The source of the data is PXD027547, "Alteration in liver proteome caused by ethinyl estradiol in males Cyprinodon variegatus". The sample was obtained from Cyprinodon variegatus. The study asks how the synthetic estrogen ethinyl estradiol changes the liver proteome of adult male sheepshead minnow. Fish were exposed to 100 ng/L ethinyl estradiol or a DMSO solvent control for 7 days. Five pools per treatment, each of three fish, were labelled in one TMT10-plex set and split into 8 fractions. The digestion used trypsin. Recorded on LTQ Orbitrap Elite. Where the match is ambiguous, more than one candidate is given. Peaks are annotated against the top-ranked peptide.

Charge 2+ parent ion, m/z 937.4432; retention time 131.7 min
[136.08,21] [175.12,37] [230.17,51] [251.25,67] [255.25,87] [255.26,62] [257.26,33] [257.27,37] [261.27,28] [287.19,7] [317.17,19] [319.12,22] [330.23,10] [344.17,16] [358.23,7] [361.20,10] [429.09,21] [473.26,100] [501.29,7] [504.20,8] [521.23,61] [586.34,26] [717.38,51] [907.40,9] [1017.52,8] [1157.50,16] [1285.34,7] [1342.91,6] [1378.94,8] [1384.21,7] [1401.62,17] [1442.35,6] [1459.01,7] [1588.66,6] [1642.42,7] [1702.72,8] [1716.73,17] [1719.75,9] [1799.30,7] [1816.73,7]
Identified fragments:
  136.08 Imm-Y
  175.12 y1
  230.17 whole tag
  287.19 b1
  330.23 a2
  344.17 y2-NH3
  358.23 b2
  361.20 y2
  473.26 b3
  504.20 y3-NH3
  521.23 y3
  586.34 b4
  717.38 b5
  907.40 y7
  1157.50 y9
  1401.62 y11
Match: (tmt)-GADIMYSGTIDC(cam)WR
Match probability: 0.55
Close rivals: (tmt)-GADIMYSGTLDC(cam)WR, probability 0.40
The sequence fits with Ile and with Leu.